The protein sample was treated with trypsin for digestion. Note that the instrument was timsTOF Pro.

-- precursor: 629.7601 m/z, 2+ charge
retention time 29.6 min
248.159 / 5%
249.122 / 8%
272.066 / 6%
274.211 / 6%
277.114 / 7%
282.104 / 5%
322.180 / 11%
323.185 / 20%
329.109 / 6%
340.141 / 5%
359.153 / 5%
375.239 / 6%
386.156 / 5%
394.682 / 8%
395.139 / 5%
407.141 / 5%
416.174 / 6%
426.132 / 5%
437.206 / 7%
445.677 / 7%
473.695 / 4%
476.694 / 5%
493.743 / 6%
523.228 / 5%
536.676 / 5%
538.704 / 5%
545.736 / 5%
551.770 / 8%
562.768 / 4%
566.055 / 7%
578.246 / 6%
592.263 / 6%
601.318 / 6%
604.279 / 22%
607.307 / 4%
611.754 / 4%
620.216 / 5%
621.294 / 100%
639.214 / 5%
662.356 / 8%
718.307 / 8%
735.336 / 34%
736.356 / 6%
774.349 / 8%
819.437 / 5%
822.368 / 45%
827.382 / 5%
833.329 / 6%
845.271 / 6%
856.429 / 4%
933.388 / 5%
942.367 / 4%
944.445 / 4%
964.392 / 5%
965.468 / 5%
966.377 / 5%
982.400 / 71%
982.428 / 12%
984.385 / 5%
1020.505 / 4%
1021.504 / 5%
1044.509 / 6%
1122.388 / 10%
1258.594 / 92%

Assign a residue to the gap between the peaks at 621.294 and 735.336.
The gap amounts to 114.042; the matching residue is asparagine (N) at residue mass 114.043.

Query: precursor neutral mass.
1257.506 Da [(m/z − 1.00728) × 2].

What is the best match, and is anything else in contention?
FEC[+57.0215]SNPSDFR, probability 99%

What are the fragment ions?
y2	322.180
y3	437.206
y5	621.294
y6	735.336
y7	822.368
y8	982.400
b2	277.114
y6-NH3	718.307
y8-H2O	964.392
a2	249.122